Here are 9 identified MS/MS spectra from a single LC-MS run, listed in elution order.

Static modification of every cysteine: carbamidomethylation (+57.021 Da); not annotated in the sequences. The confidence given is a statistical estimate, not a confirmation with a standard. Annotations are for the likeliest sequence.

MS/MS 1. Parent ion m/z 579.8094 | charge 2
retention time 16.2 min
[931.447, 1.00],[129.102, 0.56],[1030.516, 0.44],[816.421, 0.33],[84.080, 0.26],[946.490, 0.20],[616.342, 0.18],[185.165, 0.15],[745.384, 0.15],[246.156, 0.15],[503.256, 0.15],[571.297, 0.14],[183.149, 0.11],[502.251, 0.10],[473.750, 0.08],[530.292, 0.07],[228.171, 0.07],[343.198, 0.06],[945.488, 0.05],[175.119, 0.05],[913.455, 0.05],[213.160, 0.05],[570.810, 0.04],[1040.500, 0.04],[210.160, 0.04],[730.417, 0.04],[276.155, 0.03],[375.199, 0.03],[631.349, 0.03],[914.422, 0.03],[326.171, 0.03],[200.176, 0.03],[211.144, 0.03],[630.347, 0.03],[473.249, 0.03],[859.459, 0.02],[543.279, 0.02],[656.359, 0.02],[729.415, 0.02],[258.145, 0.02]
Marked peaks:
175.119  y1 +R
246.156  y2 +A
375.199  y3 +E
503.256  y4 +Q
616.342  y5 +L
745.384  y6 +E
816.421  y7 +A
931.447  y8 +D
1030.516  y9 +V
228.171  b2 +KV
343.198  b3 +D
543.279  b5 +AE
656.359  b6 +L
913.455  b8 +QE
914.422  y8-NH3
210.160  b2-H2O
211.144  b2-NH3
326.171  b3-NH3
200.176  a2
571.297  parent-NH3++
84.080  imm(K-NH3)
Sequence: KVDAELQEAR
Confidence in the match: near certain, 99%
Chemical formula: C48H83N15O18
Share of listed intensity explained: 66%
Cleavages seen: 9 of 9
Neutral mass: 1157.604 Da
Residues the ladder does not order: none
Probable co-eluting peptide: VLSEVKPEEK (2+, m/z 579.32): b2 213.160, y2 276.155, y4 502.251, y5 630.347, y6 729.415, y8 945.488

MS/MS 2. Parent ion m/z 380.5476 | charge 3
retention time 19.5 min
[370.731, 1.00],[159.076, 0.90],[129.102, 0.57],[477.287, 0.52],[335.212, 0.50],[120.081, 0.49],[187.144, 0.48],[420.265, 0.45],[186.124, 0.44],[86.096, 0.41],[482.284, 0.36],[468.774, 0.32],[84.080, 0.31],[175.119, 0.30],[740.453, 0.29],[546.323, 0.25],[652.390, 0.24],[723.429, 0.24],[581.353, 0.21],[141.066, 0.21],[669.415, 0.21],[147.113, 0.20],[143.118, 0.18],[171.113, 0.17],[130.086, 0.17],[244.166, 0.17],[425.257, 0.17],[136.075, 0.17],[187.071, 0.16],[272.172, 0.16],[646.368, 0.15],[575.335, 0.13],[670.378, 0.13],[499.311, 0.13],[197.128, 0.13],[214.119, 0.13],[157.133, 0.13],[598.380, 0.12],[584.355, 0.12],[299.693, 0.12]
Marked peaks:
175.119  y1 +R
272.172  y2 +P
499.311  y4 +AR
598.380  y5 +V
299.693  y5++
669.415  y6 +A
335.212  y6++
740.453  y7 +A
370.731  y7++
420.265  y8++ +V
477.287  y9++ +N
187.071  b2 +DA
482.284  y4-NH3
581.353  y5-NH3
652.390  y6-NH3
723.429  y7-NH3
468.774  y9-NH3++
159.076  a2
143.118  internal VA-CO
171.113  internal VA
186.124  internal NV-CO
214.119  internal NV
Sequence: DANVAAVARPR
Confidence in the match: near certain, 99%
Chemical formula: C47H82N18O15
Share of listed intensity explained: 62%
Cleavages seen: 8 of 10
Neutral mass: 1138.621 Da
Residues the ladder does not order: D1-A2, A8-R9

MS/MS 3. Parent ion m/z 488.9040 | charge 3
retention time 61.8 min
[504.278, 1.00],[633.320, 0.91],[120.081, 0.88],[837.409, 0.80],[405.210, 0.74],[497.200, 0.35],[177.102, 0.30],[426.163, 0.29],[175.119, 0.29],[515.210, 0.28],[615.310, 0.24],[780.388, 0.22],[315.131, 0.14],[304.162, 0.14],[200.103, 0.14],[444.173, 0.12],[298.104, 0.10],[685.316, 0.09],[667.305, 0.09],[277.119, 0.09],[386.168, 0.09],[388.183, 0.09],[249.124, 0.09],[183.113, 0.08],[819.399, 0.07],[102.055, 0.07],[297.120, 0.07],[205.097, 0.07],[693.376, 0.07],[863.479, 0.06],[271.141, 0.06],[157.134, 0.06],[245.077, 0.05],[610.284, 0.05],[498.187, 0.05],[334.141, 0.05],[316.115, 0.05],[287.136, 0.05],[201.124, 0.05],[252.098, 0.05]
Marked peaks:
175.119  y1 +R
304.162  y2 +E
405.210  y3 +T
504.278  y4 +V
633.320  y5 +E
780.388  y6 +F
837.409  y7 +G
245.077  b2 +ED
316.115  b3 +A
444.173  b4 +Q
515.210  b5 +A
685.316  b7 +LG
287.136  y2-NH3
388.183  y3-NH3
615.310  y5-H2O
819.399  y7-H2O
298.104  b3-H2O
426.163  b4-H2O
497.200  b5-H2O
498.187  b5-NH3
610.284  b6-H2O
667.305  b7-H2O
102.055  a1
177.102  internal GF-CO
183.113  internal VT-H2O
200.103  internal AQ
201.124  internal VT
205.097  internal GF
249.124  internal FE-CO
271.141  internal AQA
277.119  internal FE
315.131  internal DAQ
334.141  internal GFE
386.168  internal DAQA
120.081  imm(F)
Sequence: EDAQALGFEVTER
Confidence in the match: near certain, 99%
Chemical formula: C62H97N17O24
Share of listed intensity explained: 96%
Cleavages seen: 11 of 12
Neutral mass: 1463.690 Da
Residues the ladder does not order: E1-D2

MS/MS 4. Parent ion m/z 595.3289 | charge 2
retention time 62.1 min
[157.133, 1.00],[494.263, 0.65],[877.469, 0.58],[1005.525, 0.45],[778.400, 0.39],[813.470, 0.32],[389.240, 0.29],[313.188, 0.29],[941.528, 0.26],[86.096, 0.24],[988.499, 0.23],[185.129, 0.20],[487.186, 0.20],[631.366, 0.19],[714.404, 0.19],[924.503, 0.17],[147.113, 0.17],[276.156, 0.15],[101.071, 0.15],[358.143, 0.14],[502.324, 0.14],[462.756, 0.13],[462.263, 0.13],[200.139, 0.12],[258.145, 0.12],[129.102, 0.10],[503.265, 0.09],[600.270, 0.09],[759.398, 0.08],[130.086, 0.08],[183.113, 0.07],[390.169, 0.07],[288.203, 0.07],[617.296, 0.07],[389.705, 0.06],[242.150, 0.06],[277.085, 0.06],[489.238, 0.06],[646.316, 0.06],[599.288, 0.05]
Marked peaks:
147.113  y1 +K
276.156  y2 +E
389.240  y3 +L
502.324  y4 +I
631.366  y5 +E
778.400  y6 +M[+15.9949]
389.705  y6++
877.469  y7 +V
1005.525  y8 +Q
503.265  y8++
185.129  b2 +AI
313.188  b3 +Q
129.102  y1-H2O
130.086  y1-NH3
258.145  y2-H2O
714.404  y6-CH4SO
813.470  y7-CH4SO
941.528  y8-CH4SO
988.499  y8-NH3
494.263  y8-H2O++
157.133  a2
242.150  internal IQ
277.085  internal M[+15.9949]E
390.169  internal M[+15.9949]EI
489.238  internal VM[+15.9949]EI
86.096  imm(L/I)
101.071  imm(Q)
Sequence: AIQVM[+15.9949]EILEK
Confidence in the match: near certain, 99%
Chemical formula: C52H92N12O17S
Share of listed intensity explained: 83%
Cleavages seen: 8 of 9
Neutral mass: 1188.643 Da
Residues the ladder does not order: A1-I2

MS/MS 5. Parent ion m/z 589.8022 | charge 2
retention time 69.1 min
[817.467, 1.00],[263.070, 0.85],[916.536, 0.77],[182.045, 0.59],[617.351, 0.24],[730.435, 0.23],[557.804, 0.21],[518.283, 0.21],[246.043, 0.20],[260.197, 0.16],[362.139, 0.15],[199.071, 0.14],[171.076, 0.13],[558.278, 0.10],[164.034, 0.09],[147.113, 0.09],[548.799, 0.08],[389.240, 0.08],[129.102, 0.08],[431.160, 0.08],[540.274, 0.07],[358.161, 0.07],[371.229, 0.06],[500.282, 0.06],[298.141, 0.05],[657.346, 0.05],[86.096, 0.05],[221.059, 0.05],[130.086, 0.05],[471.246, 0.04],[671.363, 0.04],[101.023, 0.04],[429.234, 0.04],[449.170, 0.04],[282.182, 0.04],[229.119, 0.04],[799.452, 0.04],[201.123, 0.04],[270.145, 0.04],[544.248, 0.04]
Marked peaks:
147.113  y1 +K
260.197  y2 +L
389.240  y3 +E
518.283  y4 +E
617.351  y5 +V
730.435  y6 +L
817.467  y7 +S
916.536  y8 +V
263.070  b2 +DM[+15.9949]
362.139  b3 +V
449.170  b4 +S
129.102  y1-H2O
130.086  y1-NH3
371.229  y3-H2O
799.452  y7-H2O
199.071  b2-CH4SO
298.141  b3-CH4SO
431.160  b4-H2O
544.248  b5-H2O
557.804  parent-CH4SO++
201.123  internal SL
229.119  internal VE
358.161  internal VEE
429.234  internal SLVE
471.246  internal LVEE
86.096  imm(L/I)
Sequence: DM[+15.9949]VSLVEELK
Confidence in the match: near certain, 99%
Chemical formula: C50H87N11O19S
Share of listed intensity explained: 75%
Cleavages seen: 8 of 9
Neutral mass: 1177.590 Da
Residues the ladder does not order: D1-M2

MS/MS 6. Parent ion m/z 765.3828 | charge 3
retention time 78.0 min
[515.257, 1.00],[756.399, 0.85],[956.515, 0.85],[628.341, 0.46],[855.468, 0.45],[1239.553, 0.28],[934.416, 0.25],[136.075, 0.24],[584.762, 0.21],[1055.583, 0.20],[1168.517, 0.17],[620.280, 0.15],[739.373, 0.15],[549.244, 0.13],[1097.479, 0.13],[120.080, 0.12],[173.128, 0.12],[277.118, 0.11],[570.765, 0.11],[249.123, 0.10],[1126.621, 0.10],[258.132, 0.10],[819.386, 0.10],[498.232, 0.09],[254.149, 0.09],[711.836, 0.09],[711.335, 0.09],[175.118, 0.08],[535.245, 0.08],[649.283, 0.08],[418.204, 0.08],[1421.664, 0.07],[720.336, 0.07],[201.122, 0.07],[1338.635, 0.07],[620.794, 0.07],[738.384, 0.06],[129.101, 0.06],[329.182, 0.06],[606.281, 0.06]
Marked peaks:
175.118  y1 +R
418.204  y4 +GGE
515.257  y5 +P
258.132  y5++
628.341  y6 +L
756.399  y7 +Q
855.468  y8 +V
956.515  y9 +T
1055.583  y10 +V
1126.621  y11 +A
738.384  y14++ +DYA
277.118  b2 +FE
649.283  b5 +EKD
819.386  b7 +GI
934.416  b8 +D
1097.479  b9 +Y
549.244  b9++
1168.517  b10 +A
584.762  b10++
1239.553  b11 +A
620.280  b11++
720.336  b13++ +VT
498.232  y5-NH3
739.373  y7-NH3
1421.664  b13-H2O
711.335  b13-H2O++
249.123  a2
173.128  internal VT-CO
201.122  internal VT
329.182  internal TVQ
120.080  imm(F)
136.075  imm(Y)
711.836  b13-H2O++ iso1
Sequence: FEEKDGIDYAAVTVQLPGGER
Confidence in the match: near certain, 99%
Chemical formula: C101H156N26O35
Share of listed intensity explained: 93%
Cleavages seen: 14 of 20
Neutral mass: 2293.127 Da
Residues the ladder does not order: F1-E2, E3-D5, G6-I7, G18-E20

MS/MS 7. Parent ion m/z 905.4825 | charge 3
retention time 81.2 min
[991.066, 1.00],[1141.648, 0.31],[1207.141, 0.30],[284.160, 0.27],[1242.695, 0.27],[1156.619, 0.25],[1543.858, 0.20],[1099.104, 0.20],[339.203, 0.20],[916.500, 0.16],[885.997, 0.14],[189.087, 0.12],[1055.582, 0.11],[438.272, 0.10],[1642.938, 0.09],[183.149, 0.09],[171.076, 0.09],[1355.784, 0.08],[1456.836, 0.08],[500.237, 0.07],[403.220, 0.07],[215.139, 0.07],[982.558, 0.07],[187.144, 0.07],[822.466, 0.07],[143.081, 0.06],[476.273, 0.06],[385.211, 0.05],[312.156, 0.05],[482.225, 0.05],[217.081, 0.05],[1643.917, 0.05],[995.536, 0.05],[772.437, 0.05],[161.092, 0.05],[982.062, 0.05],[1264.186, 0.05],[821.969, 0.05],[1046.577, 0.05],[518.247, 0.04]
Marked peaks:
476.273  y4
916.500  y8
1141.648  y10 +PK
1242.695  y11 +T
1355.784  y12 +I
1456.836  y13 +T
1543.858  y14 +S
772.437  y14++
1642.938  y15 +V
821.969  y15++
885.997  y16++ +Q
991.066  y18++ +PI
1055.582  y19++ +E
1099.104  y20++ +S
1156.619  y21++ +D
1207.141  y22++ +T
189.087  b2 +ST
403.220  b4 +LT
518.247  b5 +D
982.062  y18-H2O++
982.558  y18-NH3++
1046.577  y19-H2O++
171.076  b2-H2O
284.160  b3-H2O
385.211  b4-H2O
500.237  b5-H2O
161.092  a2
187.144  internal TL-CO
215.139  internal TL
217.081  internal TD
339.203  internal PIQ
438.272  internal PIQV
822.466  y15++ iso1
Sequence: STLTDSEPIQVSTITPKPETLSLEK
Confidence in the match: near certain, 99%
Chemical formula: C118H200N28O44
Share of listed intensity explained: 92%
Cleavages seen: 15 of 24
Neutral mass: 2713.426 Da
Residues the ladder does not order: S1-T2, P8-I9, P16-K17, P18-L21, S22-K25

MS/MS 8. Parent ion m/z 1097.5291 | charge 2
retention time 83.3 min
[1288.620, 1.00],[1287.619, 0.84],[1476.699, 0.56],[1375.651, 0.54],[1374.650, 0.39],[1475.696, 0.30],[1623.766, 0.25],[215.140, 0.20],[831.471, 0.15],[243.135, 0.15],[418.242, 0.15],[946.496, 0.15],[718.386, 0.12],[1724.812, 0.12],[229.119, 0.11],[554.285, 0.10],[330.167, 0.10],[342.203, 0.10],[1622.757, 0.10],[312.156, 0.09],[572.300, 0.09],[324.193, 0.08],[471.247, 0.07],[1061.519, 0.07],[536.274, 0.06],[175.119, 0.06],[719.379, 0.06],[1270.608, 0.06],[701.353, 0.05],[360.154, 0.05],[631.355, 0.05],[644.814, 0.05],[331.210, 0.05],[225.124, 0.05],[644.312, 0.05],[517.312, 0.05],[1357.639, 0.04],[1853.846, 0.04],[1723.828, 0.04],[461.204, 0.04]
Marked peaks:
175.119  y1 +R
331.210  y3 +GV
418.242  y4 +S
517.312  y5 +V
631.355  y6 +N
718.386  y7 +S
831.471  y8 +L
946.496  y9 +D
1061.519  y10 +D
1287.619  y12 +PE
644.312  y12++
1374.650  y13 +S
1475.696  y14 +T
1622.757  y15 +F
1723.828  y16 +T
243.135  b2 +EI
342.203  b3 +V
471.247  b4 +E
572.300  b5 +T
1270.608  y12-NH3
1357.639  y13-NH3
225.124  b2-H2O
324.193  b3-H2O
554.285  b5-H2O
701.353  b6-H2O
215.140  a2
229.119  internal VE
312.156  internal VET-H2O
330.167  internal VET
644.814  y12++ iso1
1288.620  y12 iso1
1375.651  y13 iso1
Sequence: EIVETFTSPEDDLSNVSGVR
Confidence in the match: near certain, 99%
Chemical formula: C93H148N24O37
Share of listed intensity explained: 82%
Cleavages seen: 16 of 19
Neutral mass: 2193.044 Da
Residues the ladder does not order: E1-I2, P9-E10, G18-V19

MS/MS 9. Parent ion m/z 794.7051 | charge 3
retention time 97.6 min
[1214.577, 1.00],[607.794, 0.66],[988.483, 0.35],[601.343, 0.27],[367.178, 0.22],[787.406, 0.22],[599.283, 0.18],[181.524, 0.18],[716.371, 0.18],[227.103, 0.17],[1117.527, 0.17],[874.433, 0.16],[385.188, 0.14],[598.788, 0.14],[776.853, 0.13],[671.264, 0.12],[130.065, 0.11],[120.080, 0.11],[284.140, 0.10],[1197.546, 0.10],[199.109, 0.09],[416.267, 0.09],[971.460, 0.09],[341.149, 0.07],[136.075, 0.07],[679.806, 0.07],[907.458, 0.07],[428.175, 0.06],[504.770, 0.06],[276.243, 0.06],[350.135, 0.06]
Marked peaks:
416.267  y3 +IQR
601.343  y5 +NA
716.371  y6 +D
787.406  y7 +A
874.433  y8 +S
988.483  y9 +N
1117.527  y10 +E
1214.577  y11 +P
607.794  y11++
671.264  b6
971.460  y9-NH3
1197.546  y11-NH3
598.788  y11-H2O++
599.283  y11-NH3++
199.109  internal PE-CO
227.103  internal PE
284.140  internal PW
341.149  internal PEN
350.135  internal SFD
367.178  internal PWT-H2O
385.188  internal PWT
428.175  internal PENS
120.080  imm(F)
Sequence: SSSFDFPWTIPENSADNAIQR
Confidence in the match: very likely, 90%
Chemical formula: C105H152N28O36
Share of listed intensity explained: 86%
Cleavages seen: 9 of 20
Neutral mass: 2381.093 Da
Residues the ladder does not order: S1-F6, P7-I10, N17-A18, I19-R21

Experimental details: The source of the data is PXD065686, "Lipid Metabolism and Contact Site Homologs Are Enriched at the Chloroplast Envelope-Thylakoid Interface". Species of origin: Lathyrus oleraceus. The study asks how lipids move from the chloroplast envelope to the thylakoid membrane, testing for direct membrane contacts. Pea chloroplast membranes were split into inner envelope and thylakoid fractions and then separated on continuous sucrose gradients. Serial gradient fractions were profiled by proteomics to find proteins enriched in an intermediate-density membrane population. Recorded for this sample: material: chloroplast membrane fraction; extract: sucrose gradient membrane fraction, in-gel tryptic digest. The proteins had been digested by trypsin. Note that the instrument was Orbitrap Eclipse.